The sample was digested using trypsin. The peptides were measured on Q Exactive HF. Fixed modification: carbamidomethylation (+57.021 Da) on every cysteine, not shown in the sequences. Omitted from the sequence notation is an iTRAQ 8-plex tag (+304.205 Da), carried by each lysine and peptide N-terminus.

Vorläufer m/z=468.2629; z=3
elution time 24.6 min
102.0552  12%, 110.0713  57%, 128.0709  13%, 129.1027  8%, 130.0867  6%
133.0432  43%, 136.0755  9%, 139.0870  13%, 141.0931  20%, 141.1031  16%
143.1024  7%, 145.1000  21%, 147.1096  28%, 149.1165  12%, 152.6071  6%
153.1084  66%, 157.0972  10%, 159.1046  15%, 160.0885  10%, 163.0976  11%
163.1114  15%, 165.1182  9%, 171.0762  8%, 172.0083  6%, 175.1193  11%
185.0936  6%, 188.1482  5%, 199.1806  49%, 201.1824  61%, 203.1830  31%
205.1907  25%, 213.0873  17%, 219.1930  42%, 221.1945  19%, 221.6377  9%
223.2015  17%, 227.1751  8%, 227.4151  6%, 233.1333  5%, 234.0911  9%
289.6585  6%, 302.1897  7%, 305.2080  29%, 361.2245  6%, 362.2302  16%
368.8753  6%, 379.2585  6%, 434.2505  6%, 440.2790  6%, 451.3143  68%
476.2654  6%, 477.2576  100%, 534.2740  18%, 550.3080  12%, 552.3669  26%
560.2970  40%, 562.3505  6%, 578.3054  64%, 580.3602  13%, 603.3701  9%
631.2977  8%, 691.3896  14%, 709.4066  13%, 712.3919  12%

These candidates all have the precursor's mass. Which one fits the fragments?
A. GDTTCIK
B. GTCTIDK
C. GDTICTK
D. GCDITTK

It is C, GDTICTK.

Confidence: almost certain
What each peak is: 133.0432 Imm-C(cam), 305.2080 intact tag, 362.2302 b1, 451.3143 y1, 477.2576 b2, 550.3080 a3, 552.3669 y2, 560.2970 b3-18, 578.3054 b3, 691.3896 b4, 712.3919 y3